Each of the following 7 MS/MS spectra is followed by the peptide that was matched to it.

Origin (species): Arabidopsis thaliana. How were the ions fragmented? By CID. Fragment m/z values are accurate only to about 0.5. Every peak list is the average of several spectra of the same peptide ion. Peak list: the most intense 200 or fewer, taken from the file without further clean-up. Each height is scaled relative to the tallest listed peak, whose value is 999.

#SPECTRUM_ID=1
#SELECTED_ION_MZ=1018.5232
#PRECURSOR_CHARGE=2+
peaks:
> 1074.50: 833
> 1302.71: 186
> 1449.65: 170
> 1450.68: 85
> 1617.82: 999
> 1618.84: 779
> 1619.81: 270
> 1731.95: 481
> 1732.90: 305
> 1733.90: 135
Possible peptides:
1. (itraq8)-NPAFLDWEVNEELR (90%)
Peak labels: y8 = 1074.50 | y10 = 1302.71 | y11 = 1449.65 | y13 = 1617.82 | b11 = 1619.81 | y11 isotope = 1450.68 | y13 isotope = 1618.84

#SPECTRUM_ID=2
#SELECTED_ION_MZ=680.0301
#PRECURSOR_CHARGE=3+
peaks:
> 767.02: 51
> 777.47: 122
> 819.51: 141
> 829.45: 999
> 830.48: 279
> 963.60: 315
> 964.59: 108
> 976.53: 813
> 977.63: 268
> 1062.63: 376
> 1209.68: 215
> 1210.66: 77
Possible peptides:
1. (itraq8)-NSVATGEVFPLESEVR (90%)
Peak labels: y7 = 829.45 | y8 = 976.53 | y14++ = 767.02 | b5 = 777.47 | b7 = 963.60 | b8 = 1062.63 | b9 = 1209.68 | y7 isotope = 830.48 | b7 isotope = 964.59 | y8 isotope = 977.63 | b9 isotope = 1210.66

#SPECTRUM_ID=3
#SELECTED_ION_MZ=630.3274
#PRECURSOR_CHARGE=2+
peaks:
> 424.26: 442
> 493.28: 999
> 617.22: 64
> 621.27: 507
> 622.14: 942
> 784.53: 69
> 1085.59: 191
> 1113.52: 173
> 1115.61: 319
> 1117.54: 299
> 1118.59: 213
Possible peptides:
1. (itraq8)-FWENFGR (95%)
Peak labels: y4 = 493.28 | b6 = 1085.59 | a1 = 424.26 | precursor-H2O++ = 621.27

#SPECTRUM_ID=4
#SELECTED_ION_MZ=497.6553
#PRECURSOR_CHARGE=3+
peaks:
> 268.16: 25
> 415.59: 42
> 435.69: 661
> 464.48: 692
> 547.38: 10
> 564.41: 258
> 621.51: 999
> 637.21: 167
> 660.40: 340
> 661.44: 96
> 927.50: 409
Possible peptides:
1. (itraq8)-GIANPLGIK(itraq8) (90%)
Peak labels: y2 = 564.41 | y3 = 621.51 | b4 = 660.40 | b6++ = 435.69 | b7 = 927.50 | b7++ = 464.48 | y2-NH3 = 547.38 | b4 isotope = 661.44

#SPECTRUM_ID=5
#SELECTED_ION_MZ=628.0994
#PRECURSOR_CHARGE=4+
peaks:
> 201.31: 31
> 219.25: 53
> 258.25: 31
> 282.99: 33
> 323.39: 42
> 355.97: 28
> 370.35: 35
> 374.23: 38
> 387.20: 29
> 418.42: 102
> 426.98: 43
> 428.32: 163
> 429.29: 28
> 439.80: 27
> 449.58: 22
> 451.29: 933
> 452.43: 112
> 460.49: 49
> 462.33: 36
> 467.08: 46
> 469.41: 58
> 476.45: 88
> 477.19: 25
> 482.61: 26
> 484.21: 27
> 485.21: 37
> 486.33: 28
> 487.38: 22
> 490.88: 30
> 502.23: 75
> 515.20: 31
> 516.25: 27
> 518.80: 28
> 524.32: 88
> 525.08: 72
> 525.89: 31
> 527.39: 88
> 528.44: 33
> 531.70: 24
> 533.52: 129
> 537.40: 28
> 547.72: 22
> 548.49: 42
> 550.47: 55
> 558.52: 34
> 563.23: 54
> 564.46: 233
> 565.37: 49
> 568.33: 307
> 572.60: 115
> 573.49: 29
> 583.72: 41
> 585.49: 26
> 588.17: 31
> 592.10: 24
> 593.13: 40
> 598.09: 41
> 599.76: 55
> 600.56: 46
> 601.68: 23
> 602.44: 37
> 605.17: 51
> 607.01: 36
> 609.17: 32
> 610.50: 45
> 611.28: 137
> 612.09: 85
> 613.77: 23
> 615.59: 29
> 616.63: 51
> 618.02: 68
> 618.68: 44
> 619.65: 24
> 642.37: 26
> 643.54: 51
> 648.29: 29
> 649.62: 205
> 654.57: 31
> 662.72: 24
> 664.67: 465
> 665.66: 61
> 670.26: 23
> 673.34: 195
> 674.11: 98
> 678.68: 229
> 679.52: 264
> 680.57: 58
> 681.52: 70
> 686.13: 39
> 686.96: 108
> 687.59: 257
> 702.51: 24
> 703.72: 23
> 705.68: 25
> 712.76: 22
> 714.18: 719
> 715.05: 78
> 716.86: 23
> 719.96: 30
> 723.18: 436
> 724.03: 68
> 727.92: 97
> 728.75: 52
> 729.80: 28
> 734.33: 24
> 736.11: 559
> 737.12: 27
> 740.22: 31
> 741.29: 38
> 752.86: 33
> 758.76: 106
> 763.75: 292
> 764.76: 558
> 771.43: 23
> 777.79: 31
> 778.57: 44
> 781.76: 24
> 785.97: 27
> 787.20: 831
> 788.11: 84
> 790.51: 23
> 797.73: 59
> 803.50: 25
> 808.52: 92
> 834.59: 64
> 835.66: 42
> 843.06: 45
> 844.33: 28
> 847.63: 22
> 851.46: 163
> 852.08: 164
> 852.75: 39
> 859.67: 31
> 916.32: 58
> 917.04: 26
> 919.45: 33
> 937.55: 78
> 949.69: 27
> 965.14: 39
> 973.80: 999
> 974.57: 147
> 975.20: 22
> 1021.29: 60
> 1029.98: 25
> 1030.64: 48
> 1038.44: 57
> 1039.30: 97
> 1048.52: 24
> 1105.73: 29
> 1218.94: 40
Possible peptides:
1. (itraq8)-ALLHLAGYDSVQEEDLK(itraq8) (99%)
Peak labels: y1 = 451.29 | y2 = 564.46 | y3 = 679.52 | y4 = 808.52 | y5 = 937.55 | y6++ = 533.52 | b3 = 602.44 | b8++ = 572.60 | b10++ = 673.34 | b11++ = 723.18 | b12++ = 787.20 | b13++ = 851.46 | b15++ = 973.80 | b10-H2O++ = 664.67 | b11-H2O++ = 714.18 | y1 isotope = 452.43 | y2 isotope = 565.37 | y3 isotope = 680.57

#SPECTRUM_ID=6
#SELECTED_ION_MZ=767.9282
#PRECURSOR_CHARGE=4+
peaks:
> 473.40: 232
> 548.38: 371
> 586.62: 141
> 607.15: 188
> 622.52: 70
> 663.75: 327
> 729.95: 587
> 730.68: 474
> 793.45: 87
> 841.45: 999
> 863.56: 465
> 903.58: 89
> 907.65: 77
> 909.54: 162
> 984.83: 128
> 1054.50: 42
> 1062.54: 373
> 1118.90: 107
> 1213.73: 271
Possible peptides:
1. (itraq8)-LMDEAGYEIGNLDATLILQRPK(itraq8) (90%)
Peak labels: y2 = 548.38 | y5++ = 473.40 | y7++ = 586.62 | b4 = 793.45 | b8 = 1213.73 | b13++ = 863.56 | b17++ = 1062.54 | b18++ = 1118.90 | b6-H2O = 903.58 | y10++ or y17-H2O+++ = 729.95

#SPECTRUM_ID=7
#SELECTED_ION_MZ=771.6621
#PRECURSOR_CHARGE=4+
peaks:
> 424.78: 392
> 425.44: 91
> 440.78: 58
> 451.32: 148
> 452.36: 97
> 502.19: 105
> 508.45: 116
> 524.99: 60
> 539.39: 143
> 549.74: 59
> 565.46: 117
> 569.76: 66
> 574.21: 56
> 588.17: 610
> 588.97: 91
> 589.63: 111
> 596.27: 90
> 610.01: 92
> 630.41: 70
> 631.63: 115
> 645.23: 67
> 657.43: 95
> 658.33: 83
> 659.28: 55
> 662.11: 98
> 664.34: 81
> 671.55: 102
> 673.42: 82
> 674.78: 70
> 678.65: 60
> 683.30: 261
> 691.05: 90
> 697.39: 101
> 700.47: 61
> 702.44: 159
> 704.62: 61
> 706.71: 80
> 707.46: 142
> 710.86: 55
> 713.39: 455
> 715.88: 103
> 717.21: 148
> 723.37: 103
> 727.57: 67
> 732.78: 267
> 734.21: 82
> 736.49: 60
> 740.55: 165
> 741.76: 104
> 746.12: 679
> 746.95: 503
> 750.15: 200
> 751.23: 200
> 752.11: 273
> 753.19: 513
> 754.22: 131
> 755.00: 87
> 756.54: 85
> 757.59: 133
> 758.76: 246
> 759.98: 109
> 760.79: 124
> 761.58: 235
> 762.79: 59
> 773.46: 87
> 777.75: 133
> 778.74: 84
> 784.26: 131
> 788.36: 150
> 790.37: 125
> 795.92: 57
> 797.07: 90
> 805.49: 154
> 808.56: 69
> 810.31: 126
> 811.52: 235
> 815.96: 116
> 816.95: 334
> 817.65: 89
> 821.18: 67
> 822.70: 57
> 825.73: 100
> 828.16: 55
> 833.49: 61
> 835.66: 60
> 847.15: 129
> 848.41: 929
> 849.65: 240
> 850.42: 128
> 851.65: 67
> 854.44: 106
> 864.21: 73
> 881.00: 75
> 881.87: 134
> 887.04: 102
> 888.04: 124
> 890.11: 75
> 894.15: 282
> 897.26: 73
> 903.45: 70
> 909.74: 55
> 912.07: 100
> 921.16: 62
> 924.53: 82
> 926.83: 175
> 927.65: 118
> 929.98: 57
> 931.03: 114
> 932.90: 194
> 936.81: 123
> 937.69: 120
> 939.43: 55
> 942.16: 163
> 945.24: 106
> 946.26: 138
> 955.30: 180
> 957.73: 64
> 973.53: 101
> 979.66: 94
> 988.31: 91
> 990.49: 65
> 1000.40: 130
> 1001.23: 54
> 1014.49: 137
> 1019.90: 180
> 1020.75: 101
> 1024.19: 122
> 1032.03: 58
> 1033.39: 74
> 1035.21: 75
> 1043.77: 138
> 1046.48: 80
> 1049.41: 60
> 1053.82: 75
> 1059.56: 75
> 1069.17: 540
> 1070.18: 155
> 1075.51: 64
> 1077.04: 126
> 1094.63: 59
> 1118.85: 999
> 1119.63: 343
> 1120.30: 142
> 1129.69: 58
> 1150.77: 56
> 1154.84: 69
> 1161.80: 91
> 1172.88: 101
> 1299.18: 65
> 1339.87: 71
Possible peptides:
1. (itraq8)-TLATYGIN(deam)AVC(cam)THLGC(cam)VVPWNK(itraq8) (99%)
Peak labels: y1 = 451.32 | y2 = 565.46 | y4 = 848.41 | y4++ = 424.78 | y6 = 1046.48 | y12++ = 888.04 | y21++ = 1339.87 | b17++ = 1069.17 | b18++ = 1118.85 | b4-H2O = 673.42 | b5 or b13++ = 854.44